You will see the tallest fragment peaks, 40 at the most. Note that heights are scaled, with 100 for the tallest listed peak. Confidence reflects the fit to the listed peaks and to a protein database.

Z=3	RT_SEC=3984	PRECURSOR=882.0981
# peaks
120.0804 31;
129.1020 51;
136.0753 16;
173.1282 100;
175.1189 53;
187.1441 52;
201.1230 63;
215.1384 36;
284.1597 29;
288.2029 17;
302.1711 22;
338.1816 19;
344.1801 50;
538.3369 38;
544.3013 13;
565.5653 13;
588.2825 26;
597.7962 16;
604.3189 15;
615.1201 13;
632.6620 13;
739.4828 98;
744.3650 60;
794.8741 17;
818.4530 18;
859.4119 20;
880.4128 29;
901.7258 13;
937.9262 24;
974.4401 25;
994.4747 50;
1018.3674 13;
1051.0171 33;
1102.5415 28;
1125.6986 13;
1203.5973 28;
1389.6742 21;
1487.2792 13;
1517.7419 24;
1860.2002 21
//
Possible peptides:
1) TVTLELLDNGAGADATKDDGVYSRY	90%
PTMs: none
Chemical formula: C113H178N30O43
Intensity explained: 53%
Cleavages seen: 15 of 24
Protein match: Calcium-activated chloride channel regulator 1 (CLCA1, A8K7I4)
Protein positions: 637-661
Taxon: Homo sapiens
Measured neutral mass: 2643.272 Da
Order not fixed by the main ion series: T1-V2, L4-E5, N9-G10, A11-A15, Y22-S23, R24-Y25
Peak assignments: 173.1282 = a2, 201.1230 = b2, 744.3650 = y6, 344.1801 = y5^2+, 994.4747 = y19^2+, 1051.0171 = y20^2+, 880.4128 = y17^2+, 284.1597 = b3-18, 1102.5415 = y9, 1203.5973 = y10, 588.2825 = y4, 974.4401 = y8, 937.9262 = y18^2+, 302.1711 = b3, 859.4119 = y7, 338.1816 = y2, 794.8741 = y15^2+, 136.0753 = immonium Y, 544.3013 = b5

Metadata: Sample: Homo sapiens. Sample conditions: clinical group: histologically normal; time: fetal; material: gut; extract: basic reversed-phase peptide fractionation; method: basic reversed-phase fractionation, LTQ Orbitrap Elite; fraction: 08. Precursor fragmentation: HCD.